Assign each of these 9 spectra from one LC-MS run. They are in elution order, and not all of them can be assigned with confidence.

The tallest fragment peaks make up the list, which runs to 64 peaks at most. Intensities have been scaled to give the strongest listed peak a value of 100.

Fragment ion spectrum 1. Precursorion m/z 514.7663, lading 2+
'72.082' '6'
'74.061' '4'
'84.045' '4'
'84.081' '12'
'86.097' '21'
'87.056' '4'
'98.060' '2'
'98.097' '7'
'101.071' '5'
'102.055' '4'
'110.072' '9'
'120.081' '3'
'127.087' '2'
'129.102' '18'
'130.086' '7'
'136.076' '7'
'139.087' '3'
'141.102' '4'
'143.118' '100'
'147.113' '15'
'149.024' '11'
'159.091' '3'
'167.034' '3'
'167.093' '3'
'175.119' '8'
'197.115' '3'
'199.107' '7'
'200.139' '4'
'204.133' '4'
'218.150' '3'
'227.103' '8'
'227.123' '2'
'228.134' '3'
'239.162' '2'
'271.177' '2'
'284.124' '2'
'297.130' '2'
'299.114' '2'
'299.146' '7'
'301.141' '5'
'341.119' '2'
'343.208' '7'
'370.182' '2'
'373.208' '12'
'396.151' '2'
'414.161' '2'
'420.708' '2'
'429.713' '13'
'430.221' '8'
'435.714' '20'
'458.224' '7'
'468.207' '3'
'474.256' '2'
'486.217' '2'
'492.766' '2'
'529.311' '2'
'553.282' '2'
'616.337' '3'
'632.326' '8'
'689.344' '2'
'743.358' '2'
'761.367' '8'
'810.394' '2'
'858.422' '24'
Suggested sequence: none found

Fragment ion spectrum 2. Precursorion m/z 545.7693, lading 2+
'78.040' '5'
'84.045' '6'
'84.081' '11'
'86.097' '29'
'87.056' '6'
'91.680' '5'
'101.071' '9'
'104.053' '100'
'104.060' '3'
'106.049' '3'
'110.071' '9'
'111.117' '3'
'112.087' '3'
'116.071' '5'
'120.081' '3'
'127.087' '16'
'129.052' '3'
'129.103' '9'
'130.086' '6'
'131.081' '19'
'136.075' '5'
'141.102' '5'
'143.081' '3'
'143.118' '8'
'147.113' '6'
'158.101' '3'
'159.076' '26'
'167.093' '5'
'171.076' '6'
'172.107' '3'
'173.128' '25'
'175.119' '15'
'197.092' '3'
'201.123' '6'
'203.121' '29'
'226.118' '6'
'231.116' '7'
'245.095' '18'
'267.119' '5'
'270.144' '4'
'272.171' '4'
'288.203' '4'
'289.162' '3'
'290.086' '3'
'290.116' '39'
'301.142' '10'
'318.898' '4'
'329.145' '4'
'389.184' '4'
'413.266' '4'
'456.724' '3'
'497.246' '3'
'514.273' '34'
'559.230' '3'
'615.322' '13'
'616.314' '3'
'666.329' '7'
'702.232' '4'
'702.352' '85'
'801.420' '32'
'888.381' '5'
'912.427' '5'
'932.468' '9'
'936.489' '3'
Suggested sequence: SAMVSTPQNR, 0.99
Elemental formula: C43H75N15O16S; Calculated mass: 1089.5237 Da; Explained intensity: 62%; Peptide ends: one end was not made by the enzyme
Annotation: Q-NH3 immonium (84.045), N immonium (87.056), Q immonium (101.071), M immonium (104.053), R-NH3 immonium (112.087), a2 (131.081), b2 (159.076), y1 (175.119), int. MV-CO (203.121), int. PQ (226.118), int. MV (231.116), y2 (289.162), b3 (290.116), b4 (389.184), y4-NH3 (497.246), y4 (514.273), y5 (615.322), y6 (702.352), y7 (801.420), y8 (932.468)

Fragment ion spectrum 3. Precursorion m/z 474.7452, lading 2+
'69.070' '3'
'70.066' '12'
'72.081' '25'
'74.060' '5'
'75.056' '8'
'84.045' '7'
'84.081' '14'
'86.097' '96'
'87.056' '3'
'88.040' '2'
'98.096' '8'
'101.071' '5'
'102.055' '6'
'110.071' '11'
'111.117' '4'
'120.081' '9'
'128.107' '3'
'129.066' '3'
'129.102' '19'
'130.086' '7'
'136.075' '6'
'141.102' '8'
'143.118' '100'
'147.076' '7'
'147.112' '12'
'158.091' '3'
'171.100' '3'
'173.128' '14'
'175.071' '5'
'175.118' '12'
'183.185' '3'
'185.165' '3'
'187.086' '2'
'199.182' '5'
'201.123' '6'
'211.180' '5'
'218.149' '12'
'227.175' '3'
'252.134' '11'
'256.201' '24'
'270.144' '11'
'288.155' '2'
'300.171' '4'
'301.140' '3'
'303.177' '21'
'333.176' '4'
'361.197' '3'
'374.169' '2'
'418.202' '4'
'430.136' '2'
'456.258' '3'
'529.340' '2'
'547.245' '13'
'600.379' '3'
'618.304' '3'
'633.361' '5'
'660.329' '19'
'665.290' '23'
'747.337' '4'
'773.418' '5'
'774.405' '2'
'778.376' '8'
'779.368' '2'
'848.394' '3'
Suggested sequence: [+57.0215]-IIGGSMDAK, 0.75
Annotation: K-NH3 immonium (84.081), L/I immonium (86.097), D immonium (88.040), y1-H2O (129.102), y1-NH3 (130.086), a1 (143.118), y1 (147.112), y2-NH3 (201.123), y2 (218.149), a2 (256.201), y3 (333.176), y7 (665.290), y8 (778.376)

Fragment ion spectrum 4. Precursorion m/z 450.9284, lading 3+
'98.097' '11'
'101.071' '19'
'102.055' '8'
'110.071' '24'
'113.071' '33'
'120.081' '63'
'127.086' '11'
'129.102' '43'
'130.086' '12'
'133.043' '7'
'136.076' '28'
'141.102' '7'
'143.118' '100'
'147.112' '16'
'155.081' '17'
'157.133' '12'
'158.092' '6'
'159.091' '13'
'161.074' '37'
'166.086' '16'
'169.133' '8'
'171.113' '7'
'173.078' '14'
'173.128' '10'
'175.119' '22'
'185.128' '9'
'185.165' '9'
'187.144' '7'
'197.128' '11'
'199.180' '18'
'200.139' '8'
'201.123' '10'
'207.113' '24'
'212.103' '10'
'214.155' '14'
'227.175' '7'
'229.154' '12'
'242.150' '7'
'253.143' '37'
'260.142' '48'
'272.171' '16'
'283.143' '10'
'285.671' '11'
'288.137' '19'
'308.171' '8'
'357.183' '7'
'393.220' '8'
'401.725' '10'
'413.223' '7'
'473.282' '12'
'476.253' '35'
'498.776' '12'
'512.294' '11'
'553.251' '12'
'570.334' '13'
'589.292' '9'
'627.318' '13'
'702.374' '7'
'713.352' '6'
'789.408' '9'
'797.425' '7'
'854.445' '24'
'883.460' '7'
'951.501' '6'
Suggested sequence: [+57.0215]-LAILGIHNEVSK, 0.60
Annotation: E immonium (102.055), H immonium (110.071), y1-H2O (129.102), y1-NH3 (130.086), a1 (143.118), y1 (147.112), b1 (171.113), a2 (214.155), b2 (242.150), int. GIH (308.171), y6²⁺ (357.183), y9²⁺ (498.776), y6 (713.352), y8 (883.460)

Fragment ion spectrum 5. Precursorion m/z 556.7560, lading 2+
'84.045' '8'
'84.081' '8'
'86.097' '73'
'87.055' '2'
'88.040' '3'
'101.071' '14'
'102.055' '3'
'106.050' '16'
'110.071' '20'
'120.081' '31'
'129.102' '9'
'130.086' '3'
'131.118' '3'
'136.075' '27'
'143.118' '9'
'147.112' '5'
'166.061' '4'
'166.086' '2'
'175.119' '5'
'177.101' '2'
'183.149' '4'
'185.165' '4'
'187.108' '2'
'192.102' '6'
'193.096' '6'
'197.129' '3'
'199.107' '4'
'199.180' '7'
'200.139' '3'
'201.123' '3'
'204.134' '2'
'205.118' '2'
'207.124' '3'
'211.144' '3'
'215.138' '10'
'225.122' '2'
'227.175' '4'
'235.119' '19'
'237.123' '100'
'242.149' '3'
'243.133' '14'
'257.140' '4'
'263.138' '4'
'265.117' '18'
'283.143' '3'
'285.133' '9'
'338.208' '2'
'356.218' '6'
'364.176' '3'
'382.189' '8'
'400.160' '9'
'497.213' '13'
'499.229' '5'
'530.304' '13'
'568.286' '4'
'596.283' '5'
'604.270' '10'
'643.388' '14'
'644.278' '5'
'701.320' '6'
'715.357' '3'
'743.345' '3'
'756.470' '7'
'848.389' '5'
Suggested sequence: TYFPHFDVS, 0.70
Annotation: y1-H2O (88.040), y1 (106.050), H immonium (110.071), F immonium (120.081), Y immonium (136.075), y2-H2O (187.108), y2 (205.118), a2 (237.123), b2 (265.117), int. FPH (382.189), int. HFD (400.160), int. PHFD (497.213), int. HFDV (499.229), int. PHFDV (596.283), y5 (604.270), y6 (701.320), y7 (848.389)

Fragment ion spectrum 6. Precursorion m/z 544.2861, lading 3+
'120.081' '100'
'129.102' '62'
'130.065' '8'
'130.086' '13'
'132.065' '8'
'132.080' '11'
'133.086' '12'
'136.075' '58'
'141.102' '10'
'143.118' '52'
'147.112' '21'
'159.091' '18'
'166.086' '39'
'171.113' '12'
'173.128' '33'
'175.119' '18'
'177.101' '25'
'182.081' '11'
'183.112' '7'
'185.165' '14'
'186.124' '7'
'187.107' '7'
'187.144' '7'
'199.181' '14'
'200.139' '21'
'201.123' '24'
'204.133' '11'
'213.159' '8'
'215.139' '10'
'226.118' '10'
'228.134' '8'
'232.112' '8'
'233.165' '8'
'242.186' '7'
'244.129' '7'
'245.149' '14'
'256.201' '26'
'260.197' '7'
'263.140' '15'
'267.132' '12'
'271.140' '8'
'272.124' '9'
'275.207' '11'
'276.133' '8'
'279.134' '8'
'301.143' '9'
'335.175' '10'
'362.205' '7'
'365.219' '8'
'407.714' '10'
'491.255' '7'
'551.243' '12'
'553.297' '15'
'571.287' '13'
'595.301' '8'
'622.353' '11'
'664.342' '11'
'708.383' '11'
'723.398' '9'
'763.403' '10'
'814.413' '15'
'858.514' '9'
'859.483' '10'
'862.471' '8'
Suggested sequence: [+57.0215]-VNSVNPTVVLTDMGK, 0.75
Annotation: a1 (129.102), y1-NH3 (130.086), y1 (147.112), y2-H2O (186.124), y2-NH3 (187.107), y2 (204.133), b2 (271.140), y5²⁺ (276.133), y3 (335.175), y5 (551.243), b5 (571.287), y6 (664.342), y7 (763.403), y8 (862.471)

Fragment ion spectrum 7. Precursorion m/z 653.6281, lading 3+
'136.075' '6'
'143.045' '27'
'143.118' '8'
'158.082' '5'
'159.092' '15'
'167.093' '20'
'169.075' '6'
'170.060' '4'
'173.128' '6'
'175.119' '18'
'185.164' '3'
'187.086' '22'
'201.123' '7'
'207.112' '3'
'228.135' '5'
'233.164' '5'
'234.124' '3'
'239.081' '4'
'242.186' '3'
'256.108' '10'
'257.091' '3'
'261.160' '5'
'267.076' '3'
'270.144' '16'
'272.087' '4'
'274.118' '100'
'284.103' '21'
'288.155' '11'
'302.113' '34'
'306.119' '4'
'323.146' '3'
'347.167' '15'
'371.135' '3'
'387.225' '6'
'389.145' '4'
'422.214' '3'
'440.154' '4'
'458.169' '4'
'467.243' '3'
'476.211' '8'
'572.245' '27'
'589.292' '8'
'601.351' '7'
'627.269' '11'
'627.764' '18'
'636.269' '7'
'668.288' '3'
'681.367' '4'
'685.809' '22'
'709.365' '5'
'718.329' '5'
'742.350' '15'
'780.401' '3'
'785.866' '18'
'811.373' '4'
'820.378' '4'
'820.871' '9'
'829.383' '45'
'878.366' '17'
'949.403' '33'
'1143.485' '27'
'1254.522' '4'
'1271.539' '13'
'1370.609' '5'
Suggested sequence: VTEMLEYPDYELD[+57.0215]ER, 0.25; else VTEMLEYPDYELDE[+57.0215]R, 0.15
These differ only in where the modification sits.
Annotation (top candidate): Y immonium (136.075), a2 (173.128), y1 (175.119), b2 (201.123), y3 (476.211), y4 (589.292), y5 (718.329)

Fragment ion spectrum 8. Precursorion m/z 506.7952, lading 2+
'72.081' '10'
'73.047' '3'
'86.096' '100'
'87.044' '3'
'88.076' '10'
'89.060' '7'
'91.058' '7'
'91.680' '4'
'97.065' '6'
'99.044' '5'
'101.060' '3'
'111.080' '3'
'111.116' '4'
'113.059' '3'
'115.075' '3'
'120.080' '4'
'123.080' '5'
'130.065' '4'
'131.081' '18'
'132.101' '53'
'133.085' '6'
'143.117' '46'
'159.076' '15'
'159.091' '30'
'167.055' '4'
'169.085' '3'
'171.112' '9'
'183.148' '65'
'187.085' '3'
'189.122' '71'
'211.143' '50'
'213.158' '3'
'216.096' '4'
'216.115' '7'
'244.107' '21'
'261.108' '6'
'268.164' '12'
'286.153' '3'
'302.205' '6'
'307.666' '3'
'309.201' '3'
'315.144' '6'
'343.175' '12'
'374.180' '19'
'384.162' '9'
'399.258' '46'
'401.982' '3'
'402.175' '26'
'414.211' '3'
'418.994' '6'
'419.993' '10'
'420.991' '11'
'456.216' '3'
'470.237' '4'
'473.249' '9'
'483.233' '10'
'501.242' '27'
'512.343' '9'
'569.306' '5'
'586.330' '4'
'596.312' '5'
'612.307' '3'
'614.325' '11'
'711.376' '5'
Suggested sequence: SAGWVIPIGL, 0.99
Elemental formula: C49H77N11O12; Calculated mass: 1011.5753 Da; Explained intensity: 77%; Peptide ends: one end was not made by the enzyme
Annotation: V immonium (72.081), L/I immonium (86.096), a2 (131.081), y1 (132.101), b2 (159.076), W immonium (159.091), y2-H2O (171.112), int. IP-CO (183.148), y2 (189.122), int. IP (211.143), int. VI (213.158), b3 (216.096), int. GW (244.107), int. PIG (268.164), int. WV (286.153), y3 (302.205), int. AGW (315.144), int. GWV (343.175), a4 (374.180), b4-H2O (384.162), y4 (399.258), b4 (402.175), int. AGWV (414.211), a5 (473.249), b5-H2O (483.233), b5 (501.242), y5 (512.343), a6 (586.330), b6-H2O (596.312), b6 (614.325), b7 (711.376)

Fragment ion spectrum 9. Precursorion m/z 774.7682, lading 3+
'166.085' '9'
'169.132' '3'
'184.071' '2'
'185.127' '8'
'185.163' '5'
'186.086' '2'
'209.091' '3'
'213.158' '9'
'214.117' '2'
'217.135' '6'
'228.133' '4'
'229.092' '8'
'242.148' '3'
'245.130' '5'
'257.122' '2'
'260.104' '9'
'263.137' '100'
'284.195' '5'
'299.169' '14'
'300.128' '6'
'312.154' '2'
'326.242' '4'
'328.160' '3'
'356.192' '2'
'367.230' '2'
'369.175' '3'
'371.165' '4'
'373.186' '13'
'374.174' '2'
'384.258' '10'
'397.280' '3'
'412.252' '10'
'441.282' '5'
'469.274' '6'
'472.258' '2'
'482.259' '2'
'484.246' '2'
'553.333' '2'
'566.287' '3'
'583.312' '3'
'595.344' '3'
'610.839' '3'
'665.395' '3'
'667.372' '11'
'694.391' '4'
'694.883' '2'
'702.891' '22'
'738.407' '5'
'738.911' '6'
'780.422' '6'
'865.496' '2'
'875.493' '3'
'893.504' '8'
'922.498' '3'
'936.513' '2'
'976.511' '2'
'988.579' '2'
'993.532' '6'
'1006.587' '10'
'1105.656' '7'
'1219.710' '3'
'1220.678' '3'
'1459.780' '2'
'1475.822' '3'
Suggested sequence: ALGGIGPVDLLVNNAALVIMQPF, 0.99
Elemental formula: C107H176N26O29S; Calculated mass: 2321.2817 Da; Explained intensity: 74%; Peptide ends: one end was not made by the enzyme
Annotation: y1 (166.085), b2 (185.127), int. LV-CO (185.163), int. NA (186.086), int. LV (213.158), int. VN (214.117), int. IM-CO (217.135), int. LGG (228.133), int. NN (229.092), b3 (242.148), int. IM (245.130), int. NAA (257.122), int. MQ (260.104), y2 (263.137), int. ALV (284.195), b4 (299.169), int. NNA (300.128), int. PVD (312.154), int. LLV (326.242), int. VNN (328.160), int. IGPV (367.230), int. GPVD (369.175), int. NNAA (371.165), y3-H2O (373.186), a5 (384.258), int. ALVI (397.280), b5 (412.252), a6 (441.282), b6 (469.274), int. VIMQ (472.258), b8 (665.395), b9 (780.422), b10-H2O (875.493), b10 (893.504), b11-H2O (988.579), b11 (1006.587), b12 (1105.656), b16 (1475.822)

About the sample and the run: Sample conditions: material: lung. The digestion used trypsin. The method of fragmentation was HCD.